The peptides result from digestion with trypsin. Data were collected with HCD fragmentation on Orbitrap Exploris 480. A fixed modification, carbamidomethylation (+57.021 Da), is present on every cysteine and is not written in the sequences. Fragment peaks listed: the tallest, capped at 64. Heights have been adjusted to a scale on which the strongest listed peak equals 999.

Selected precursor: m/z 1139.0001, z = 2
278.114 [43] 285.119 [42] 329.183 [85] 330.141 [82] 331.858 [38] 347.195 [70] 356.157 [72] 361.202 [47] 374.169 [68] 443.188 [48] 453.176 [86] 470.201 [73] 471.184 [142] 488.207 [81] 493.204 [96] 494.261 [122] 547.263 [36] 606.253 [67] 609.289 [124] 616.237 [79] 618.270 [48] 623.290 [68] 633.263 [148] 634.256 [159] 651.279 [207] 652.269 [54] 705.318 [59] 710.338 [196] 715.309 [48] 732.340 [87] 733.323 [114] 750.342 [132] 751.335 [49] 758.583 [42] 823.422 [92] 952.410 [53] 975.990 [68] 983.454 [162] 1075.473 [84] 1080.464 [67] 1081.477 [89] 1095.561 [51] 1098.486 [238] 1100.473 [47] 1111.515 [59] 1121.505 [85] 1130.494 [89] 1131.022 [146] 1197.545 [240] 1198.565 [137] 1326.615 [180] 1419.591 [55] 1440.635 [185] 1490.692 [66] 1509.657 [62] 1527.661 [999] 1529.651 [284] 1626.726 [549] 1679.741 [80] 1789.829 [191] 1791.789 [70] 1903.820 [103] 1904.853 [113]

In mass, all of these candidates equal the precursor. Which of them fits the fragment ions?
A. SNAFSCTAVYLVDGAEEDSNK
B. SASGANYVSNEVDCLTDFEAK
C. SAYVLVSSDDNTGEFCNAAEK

B, which is SASGANYVSNEVDCLTDFEAK. The b and y ions that match come to 0 for A, 19 for B and 1 for C.

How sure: firm, 99%
Explained peaks: 1527.66 = y13, 1626.73 = y14, 1197.55 = y10, 1098.49 = y9, 651.28 = b7, 710.34 = y6, 1789.83 = y15, 1440.64 = y12, 983.45 = y8, 634.26 = b7-NH3, 633.26 = b7-H2O, 471.18 = b6-NH3, 750.34 = b8, 609.29 = y5, 494.26 = y4, 733.32 = b8-NH3, 1903.82 = y16, 823.42 = y7, 1130.49 = precursor-NH3²⁺, 1081.48 = b11 13C, 732.34 = b8-H2O, 329.18 = y3-H2O, 330.14 = internal SGAN, 488.21 = b6, 470.20 = b6-H2O, 356.16 = b5-H2O, 347.20 = y3, 374.17 = b5, 1080.46 = b11, 1509.66 = y13-H2O, 952.41 = y16²⁺, 278.11 = internal NY, 285.12 = b4-H2O